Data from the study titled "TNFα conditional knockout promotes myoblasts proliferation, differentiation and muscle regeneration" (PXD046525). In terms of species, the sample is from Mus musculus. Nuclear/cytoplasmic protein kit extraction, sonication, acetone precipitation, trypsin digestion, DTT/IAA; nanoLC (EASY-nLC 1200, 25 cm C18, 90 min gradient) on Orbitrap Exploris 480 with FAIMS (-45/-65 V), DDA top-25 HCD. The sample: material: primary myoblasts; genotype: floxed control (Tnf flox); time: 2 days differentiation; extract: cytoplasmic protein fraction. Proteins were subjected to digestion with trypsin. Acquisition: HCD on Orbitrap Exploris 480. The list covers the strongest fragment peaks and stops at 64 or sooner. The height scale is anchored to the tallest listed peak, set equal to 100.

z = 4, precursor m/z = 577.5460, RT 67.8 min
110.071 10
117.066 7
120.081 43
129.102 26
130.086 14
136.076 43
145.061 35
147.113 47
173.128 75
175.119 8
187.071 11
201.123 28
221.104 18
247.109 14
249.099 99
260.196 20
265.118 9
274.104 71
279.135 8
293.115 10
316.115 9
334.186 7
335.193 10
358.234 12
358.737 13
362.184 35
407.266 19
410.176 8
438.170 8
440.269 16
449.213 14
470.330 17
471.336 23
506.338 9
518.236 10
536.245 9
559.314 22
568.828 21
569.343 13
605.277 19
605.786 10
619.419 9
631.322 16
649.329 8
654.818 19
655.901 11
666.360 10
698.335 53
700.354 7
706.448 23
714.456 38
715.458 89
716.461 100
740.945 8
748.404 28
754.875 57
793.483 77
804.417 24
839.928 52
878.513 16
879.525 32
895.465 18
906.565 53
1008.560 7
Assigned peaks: 175.119 = y1 | 605.277 = y10^2 | 654.818 = y11^2 | 698.335 = y12^2 | 754.875 = y13^2 | 804.417 = y14^2 | 839.928 = y15^2 | 201.123 = b2 | 700.354 = b7 | 173.128 = a2 | 316.115 = EDA internal | 110.071 = Imm-H
Top candidate: TVEDAIAVLSVAEEADRHPER
Confidence: strong
PTMs: none; Precursor error: +2.0 ppm; Bonds covered: 8 of 20; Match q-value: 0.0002; Protein: Coiled-coil domain-containing protein 124 (Ccdc124, Q9D8X2); Taxon: Mus musculus; Measured neutral mass: 2306.155 Da; Order taken from the database: T1-V2, E3-I6, A12-E20